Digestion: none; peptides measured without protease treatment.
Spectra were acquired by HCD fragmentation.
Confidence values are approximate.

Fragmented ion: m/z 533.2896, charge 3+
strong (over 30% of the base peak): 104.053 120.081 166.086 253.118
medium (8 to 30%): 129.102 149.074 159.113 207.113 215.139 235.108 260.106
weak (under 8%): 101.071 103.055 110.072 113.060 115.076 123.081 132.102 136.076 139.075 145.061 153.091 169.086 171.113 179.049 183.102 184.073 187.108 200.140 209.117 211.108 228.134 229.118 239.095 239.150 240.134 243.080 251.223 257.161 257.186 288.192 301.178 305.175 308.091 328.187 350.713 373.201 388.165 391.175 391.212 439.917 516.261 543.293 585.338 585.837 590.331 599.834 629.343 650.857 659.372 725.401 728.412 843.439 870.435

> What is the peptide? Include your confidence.
MQQKLVDKNIFSF [99%]

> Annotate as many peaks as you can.
mz,ion
166.086,y1
253.118,y2
870.435,y7
260.106,b2
388.165,b3
516.261,b4
629.343,b5
728.412,b6
843.439,b7
543.293,b9^2
599.834,b10^2
235.108,y2-18
243.080,b2-17
200.140,internal NI-28
228.134,internal NI
257.161,internal QK
328.187,internal LVD
101.071,imm(Q)
104.053,imm(M)
120.081,imm(F)